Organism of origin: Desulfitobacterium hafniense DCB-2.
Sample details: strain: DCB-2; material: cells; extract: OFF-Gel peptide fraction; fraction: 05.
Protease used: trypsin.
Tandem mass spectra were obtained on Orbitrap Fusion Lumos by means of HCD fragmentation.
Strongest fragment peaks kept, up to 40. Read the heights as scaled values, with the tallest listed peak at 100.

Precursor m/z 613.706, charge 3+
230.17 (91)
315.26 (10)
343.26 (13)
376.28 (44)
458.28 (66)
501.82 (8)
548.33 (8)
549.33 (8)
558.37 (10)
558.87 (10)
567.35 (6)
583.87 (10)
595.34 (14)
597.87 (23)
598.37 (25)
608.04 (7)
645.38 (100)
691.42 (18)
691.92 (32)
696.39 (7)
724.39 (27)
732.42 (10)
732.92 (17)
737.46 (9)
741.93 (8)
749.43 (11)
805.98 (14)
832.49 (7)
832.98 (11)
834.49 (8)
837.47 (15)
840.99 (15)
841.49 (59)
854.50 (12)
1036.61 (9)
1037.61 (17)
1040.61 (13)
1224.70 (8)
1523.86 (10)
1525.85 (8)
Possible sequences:
  [TMT6plex]-LDHELK[TMT6plex]PGDK[TMT6plex]	99%
Modifications: a TMT 6/10/11-plex tag on the N-terminus, a TMT 6/10/11-plex tag on K6 and a TMT 6/10/11-plex tag on K10 | Monoisotopic mass: 1838.0870 Da | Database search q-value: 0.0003 | Protein: Cell division protein (Dhaf_2994, B8FYU4) | Observed mass: 1838.096 Da | Order not fixed by the main ion series: G8-D9
Identified fragments:
mz,ion
645.38,y4
230.17,tag ion
458.28,b2
376.28,y1
724.39,b4
598.37,b6++ iso1
597.87,b6++
691.42,y8++
732.92,b9++ iso1
837.47,b5
595.34,b3
343.26,b1
315.26,a1
558.87,y6++ iso1
558.37,y6++
732.42,b9++
737.46,int(HELK[TMT6plex])
501.82,y5++
548.33,y3
696.39,a4
608.04,parent-NH3+++
567.35,a3